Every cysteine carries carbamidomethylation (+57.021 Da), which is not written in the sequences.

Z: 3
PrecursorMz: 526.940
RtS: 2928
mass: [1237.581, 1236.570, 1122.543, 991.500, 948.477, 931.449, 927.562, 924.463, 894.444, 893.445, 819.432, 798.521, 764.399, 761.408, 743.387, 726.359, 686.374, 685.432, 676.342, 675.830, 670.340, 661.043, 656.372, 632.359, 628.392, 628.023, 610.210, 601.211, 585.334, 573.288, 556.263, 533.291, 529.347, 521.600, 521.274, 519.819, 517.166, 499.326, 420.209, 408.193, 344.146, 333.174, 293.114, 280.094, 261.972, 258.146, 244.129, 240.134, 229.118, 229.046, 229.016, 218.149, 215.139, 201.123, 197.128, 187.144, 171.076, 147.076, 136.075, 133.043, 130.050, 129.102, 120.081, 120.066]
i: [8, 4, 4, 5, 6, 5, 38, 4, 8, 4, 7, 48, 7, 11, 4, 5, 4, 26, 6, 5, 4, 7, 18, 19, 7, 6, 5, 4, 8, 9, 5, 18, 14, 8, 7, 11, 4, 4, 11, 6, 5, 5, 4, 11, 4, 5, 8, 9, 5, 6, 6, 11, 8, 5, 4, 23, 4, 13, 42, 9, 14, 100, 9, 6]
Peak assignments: {"y1": 120.066, "imm C(cam)": 133.043, "y2": 280.094, "y3": 408.193, "y4": 521.274, "b5-NH3": 556.263, "b5": 573.288, "b6": 686.374, "y6": 764.399, "y7": 893.445, "y10": 1236.570}
First choice: KTIDDLEDKLKCT, 0.90
PTMs: only the fixed ones
Formula: C66H115N17O25S
Bonds covered: 8 of 12
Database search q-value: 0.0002
Source protein: Isoform 2 of Tropomyosin alpha-3 chain (TPM3, P06753-2)
Species: Homo sapiens
Measured neutral mass: 1577.798 Da
Order not fixed by the main ion series: K1-I3, D8-K9

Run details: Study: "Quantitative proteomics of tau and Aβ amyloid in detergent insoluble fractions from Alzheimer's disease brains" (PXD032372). The sample was obtained from Homo sapiens. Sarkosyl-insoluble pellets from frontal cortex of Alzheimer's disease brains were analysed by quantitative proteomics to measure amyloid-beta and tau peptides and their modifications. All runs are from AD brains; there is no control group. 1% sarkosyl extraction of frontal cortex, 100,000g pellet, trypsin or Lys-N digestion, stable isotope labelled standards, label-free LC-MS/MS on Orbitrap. The sample: material: frontal cortex; clinical group: Alzheimer's disease. Digestion of the proteins employed Lys-N. Setup: Orbitrap Eclipse, HCD.